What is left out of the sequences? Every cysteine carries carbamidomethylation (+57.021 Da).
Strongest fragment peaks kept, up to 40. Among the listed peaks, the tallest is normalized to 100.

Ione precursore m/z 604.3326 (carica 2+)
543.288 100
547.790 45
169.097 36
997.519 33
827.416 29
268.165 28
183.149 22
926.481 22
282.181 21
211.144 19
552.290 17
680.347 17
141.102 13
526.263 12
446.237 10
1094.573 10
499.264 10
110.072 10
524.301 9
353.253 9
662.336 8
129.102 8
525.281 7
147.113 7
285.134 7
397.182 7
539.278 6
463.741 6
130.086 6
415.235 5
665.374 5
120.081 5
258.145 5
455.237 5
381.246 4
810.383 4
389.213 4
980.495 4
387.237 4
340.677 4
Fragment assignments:
* 543.29 = y5
* 547.79 = y10(2+)
* 169.10 = PA internal
* 997.52 = y9
* 827.42 = y7
* 268.17 = PAV internal
* 183.15 = a2
* 926.48 = y8
* 282.18 = b3
* 211.14 = b2
* 552.29 = PAVFH internal
* 680.35 = y6
* 141.10 = PA-28 internal
* 526.26 = y5-17
* 446.24 = y4
* 1094.57 = y10
* 499.26 = y9(2+)
* 110.07 = imm H
* 353.25 = a4
* 129.10 = y1-18
* 147.11 = y1
* 285.13 = FH internal
* 397.18 = PGNQ internal
* 539.28 = y10-17(2+)
* 463.74 = y8(2+)
* 130.09 = y1-17
* 415.24 = PAVF internal
* 665.37 = b6
* 120.08 = imm F
* 258.15 = y2-17
* 455.24 = y8-17(2+)
* 381.25 = b4
* 810.38 = y7-17
* 389.21 = y3
* 980.50 = y9-17
* 340.68 = y6(2+)
Call: LPAVFHPGNQK [very high, 99%]
Precursor mass error: -0.2 ppm | Bonds covered: 9 of 10 | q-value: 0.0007 | Order taken from the database: N9-Q10

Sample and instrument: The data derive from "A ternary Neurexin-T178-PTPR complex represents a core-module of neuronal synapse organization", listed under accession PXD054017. Species in the dataset: Mus musculus and Rattus norvegicus. Sample details: genotype: T178B knockdown (shRNA); treatment: affinity purification with anti-PTPRS; method: Q Exactive HF-X, HCD top25. Proteins were proteolysed with trypsin.